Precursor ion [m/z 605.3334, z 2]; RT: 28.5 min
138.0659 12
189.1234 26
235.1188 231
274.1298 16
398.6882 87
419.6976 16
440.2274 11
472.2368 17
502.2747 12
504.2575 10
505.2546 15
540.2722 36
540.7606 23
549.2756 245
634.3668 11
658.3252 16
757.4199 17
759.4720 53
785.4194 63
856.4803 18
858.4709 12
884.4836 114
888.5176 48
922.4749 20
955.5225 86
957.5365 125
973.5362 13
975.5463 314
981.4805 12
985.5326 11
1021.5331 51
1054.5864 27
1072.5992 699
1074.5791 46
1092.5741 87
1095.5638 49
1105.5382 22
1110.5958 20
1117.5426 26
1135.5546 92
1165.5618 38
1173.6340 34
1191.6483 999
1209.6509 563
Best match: HPSETRTLVAV - almost certain
Chemical formula: C52H88N16O17 | Calculated mass: 1208.6513 Da | Precursor mass error: +0.8 ppm | Intensity explained: 51% | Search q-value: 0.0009 | From protein: WD repeat-containing protein 76 (WDR76, Q9H967) | Location: 322-332 | Species: Homo sapiens | Observed mass: 1208.652 Da | Order not fixed by the main ion series: T5-L8
Assigned peaks:
189.1234	y2
235.1188	b2
502.2747	b9-H2O++
759.4720	y7
888.5176	y8
922.4749	b8
957.5365	y9-H2O
975.5463	y9
1021.5331	b9
1054.5864	y10-H2O
1072.5992	y10
1092.5741	b10
1209.6509	precursor

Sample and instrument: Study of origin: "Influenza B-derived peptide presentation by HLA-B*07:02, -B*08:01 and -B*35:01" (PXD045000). Species of origin: Homo sapiens. The sample: strain: C1R.B*07:02; material: B-lymphoblastoid cells; genotype: transfected with HLA-B*07:02; treatment: uninfected; extract: HLA class I peptides immunopurified with W6/32 antibody; fraction: pool 4. Protease treatment was omitted before the peptides were measured. Recorded on Q Exactive.